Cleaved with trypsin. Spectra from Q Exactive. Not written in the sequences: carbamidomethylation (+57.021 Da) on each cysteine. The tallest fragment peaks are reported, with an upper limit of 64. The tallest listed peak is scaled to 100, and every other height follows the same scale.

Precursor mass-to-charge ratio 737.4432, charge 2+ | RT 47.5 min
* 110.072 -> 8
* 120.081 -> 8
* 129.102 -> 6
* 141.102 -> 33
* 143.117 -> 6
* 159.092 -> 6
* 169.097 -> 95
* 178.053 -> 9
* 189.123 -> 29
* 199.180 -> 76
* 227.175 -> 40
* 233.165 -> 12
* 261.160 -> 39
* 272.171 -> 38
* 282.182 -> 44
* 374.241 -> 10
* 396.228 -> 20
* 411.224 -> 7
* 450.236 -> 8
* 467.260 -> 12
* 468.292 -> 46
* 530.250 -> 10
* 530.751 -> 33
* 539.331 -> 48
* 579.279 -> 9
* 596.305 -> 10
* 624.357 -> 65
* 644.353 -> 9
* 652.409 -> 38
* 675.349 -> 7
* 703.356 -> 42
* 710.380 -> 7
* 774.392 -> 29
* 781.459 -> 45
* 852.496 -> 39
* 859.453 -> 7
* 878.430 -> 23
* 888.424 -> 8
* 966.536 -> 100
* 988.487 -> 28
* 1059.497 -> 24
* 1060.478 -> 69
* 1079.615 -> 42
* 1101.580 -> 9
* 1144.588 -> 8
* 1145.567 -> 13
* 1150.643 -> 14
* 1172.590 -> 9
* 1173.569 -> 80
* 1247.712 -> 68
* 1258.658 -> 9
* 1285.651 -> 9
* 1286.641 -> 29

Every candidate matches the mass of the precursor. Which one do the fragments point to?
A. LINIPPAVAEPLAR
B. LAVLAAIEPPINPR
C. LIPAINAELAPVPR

Final answer: C, LIPAINAELAPVPR. Count the b and y ions that match: 3 for A, 1 for B and 12 for C.

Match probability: 99%
Peak identities: 272.17 y2, 468.29 y4, 539.33 y5, 652.41 y6, 781.46 y7, 852.50 y8, 966.54 y9, 1079.62 y10, 1150.64 y11, 1247.71 y12, 624.36 y12++, 227.18 b2, 199.18 a2, 141.10 int(PA-CO), 169.10 int(PA), 282.18 int(IPA), 411.22 int(ELAP), 467.26 int(PAINA), 596.31 int(PAINAE)